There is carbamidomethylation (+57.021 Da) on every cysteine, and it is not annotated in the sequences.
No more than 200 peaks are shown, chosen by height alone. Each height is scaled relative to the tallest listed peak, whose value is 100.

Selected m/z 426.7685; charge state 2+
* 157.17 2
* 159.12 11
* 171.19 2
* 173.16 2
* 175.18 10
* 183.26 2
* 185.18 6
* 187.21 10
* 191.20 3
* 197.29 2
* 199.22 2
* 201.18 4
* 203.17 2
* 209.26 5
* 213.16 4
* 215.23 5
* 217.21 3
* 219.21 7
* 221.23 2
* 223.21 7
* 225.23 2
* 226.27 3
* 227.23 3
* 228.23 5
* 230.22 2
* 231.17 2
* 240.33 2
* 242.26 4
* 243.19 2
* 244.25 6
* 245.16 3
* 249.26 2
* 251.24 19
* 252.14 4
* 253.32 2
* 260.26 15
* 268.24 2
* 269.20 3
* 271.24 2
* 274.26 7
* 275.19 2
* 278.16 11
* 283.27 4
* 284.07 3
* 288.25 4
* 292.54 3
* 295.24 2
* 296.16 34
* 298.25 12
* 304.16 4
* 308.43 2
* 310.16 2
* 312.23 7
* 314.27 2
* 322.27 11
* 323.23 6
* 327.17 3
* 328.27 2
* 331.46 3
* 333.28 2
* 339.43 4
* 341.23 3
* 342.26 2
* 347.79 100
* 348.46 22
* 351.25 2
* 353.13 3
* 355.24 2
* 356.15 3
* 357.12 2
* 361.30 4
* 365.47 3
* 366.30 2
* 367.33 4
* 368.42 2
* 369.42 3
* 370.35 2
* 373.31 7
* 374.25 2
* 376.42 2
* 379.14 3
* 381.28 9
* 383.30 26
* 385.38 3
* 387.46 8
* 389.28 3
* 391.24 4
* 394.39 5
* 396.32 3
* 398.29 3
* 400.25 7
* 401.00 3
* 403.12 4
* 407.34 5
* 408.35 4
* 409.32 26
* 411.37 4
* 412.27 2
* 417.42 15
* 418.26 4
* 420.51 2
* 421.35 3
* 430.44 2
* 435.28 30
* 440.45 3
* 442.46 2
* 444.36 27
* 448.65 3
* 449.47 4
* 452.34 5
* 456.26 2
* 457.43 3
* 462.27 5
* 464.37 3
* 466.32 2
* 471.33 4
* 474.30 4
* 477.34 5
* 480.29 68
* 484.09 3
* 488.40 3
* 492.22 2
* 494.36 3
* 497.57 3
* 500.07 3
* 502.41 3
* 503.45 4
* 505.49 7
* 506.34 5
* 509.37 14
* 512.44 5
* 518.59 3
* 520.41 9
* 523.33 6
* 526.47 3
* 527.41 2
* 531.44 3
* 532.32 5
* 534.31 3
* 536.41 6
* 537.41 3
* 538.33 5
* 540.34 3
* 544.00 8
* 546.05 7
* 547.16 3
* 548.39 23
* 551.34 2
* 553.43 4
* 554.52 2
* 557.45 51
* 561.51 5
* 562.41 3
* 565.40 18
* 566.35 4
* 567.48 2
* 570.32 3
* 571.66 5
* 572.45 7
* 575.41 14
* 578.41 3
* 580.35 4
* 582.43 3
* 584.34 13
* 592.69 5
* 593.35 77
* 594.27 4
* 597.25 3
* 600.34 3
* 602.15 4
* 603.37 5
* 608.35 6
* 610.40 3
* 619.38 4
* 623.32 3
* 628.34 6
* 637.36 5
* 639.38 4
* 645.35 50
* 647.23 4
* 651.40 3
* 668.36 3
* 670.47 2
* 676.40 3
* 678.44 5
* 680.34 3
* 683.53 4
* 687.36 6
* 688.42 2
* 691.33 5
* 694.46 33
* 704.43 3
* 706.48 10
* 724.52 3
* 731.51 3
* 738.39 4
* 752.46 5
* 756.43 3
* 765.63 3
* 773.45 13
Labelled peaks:
- y2 +IK, 260.26
- y3 +L, 373.31
- y4 +A, 444.36
- y5 +I, 557.45
- y6 +H, 694.46
- y6^2+, 347.79
- y7^2+ +A, 383.30
- b2 +SA, 159.12
- b3 +H, 296.16
- b4 +I, 409.32
- b5 +A, 480.29
- b6 +L, 593.35
- b7 +I, 706.48
- b3-H2O, 278.16
- b6-H2O, 575.41
- a4, 381.28
- a6, 565.40
- y3 isotope, 374.25
- b6 isotope, 594.27
Best match: SAHIALIK
Confidence: near certain
Elemental formula: C39H69N11O10; Calculated monoisotopic mass: 851.5229 Da; Bonds covered: 7 of 7; Neutral mass: 851.522 Da; Residues the ladder does not order: none

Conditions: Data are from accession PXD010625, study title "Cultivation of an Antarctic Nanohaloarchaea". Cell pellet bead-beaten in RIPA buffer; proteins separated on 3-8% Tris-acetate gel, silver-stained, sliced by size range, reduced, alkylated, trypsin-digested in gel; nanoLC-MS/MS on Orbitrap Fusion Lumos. Recorded for this sample: run type: fraction series; organism: Candidatus Nanohaloarchaeum antarcticus with Halorubrum lacusprofundi (enrichment co-culture); material: cells (whole cell protein extract); extract: SDS-PAGE gel slice, in-gel trypsin digest; fraction: gel slice below 52 kDa. Proteins were cut into peptides with trypsin. Instrument used: Orbitrap Fusion Lumos. Fragment masses are of low resolution, good to about 0.5 m/z.